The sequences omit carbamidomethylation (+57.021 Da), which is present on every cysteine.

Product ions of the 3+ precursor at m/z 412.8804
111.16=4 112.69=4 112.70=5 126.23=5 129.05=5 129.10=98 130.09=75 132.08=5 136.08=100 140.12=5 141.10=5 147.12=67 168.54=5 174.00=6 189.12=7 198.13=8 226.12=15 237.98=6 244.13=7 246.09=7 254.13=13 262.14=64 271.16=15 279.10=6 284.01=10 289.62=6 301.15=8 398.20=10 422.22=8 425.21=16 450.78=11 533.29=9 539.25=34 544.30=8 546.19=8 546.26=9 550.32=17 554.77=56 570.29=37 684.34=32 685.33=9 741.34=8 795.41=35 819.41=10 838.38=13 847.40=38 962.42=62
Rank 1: unknown
Precursor neutral mass: 1235.619 Da

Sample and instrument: The material is from Homo sapiens. The data were collected using HCD fragmentation.